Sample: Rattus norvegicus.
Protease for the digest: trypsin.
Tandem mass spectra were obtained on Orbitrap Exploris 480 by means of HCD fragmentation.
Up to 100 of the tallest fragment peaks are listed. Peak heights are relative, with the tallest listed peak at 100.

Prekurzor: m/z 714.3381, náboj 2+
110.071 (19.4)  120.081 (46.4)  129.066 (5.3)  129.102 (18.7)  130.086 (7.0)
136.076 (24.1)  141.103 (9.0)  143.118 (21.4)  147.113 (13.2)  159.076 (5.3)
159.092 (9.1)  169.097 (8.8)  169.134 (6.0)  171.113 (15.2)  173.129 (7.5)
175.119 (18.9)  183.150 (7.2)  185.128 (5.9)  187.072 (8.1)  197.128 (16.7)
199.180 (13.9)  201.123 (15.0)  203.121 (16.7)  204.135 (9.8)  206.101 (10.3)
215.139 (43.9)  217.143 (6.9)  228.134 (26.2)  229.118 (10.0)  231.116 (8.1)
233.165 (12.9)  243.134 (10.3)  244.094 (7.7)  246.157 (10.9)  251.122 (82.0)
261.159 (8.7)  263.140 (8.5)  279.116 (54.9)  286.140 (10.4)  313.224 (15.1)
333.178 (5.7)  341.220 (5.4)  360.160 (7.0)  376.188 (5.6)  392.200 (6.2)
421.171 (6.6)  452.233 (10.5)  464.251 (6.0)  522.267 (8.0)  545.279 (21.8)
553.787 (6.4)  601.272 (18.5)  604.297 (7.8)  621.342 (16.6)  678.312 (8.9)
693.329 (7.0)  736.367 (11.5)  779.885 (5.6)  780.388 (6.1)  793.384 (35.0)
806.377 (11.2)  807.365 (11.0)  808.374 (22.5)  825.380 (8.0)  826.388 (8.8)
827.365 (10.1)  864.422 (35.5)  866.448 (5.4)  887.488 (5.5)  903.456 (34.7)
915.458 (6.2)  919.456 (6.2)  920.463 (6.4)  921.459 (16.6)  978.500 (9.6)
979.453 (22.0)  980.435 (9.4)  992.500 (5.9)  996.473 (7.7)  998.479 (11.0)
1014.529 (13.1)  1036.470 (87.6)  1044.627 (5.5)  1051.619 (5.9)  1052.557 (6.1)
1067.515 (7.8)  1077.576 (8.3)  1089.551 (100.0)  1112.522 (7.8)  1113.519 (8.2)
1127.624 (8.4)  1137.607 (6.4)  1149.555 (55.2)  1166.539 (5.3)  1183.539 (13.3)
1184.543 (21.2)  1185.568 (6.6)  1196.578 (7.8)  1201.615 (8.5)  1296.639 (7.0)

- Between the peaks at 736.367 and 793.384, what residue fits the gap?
  Between the peaks lies a gap of 57.017, matching glycine (G), for which the residue mass is 57.021.

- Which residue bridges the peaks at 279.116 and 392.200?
  Gap: 113.084 | Match: leucine or isoleucine (L/I) | Residue mass: 113.084

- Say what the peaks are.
  - 175.119: y(1) +R
- 246.157: y(2) +A
- 522.267: y(4) +FE
- 621.342: y(5) +V
- 736.367: y(6) +D
- 793.384: y(7) +G
- 864.422: y(8) +A
- 979.453: y(9) +D
- 1036.470: y(10) +G
- 1149.555: y(11) +L
- 279.116: b(2) +MF
- 392.200: b(3) +L
- 251.122: a(2)
- 244.094: int(GDA)
- 286.140: int(LGD)
- 376.188: int(VFE)
- 120.081: F immonium

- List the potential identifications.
    MFLGDAGDVFEAR (very strong, 99%)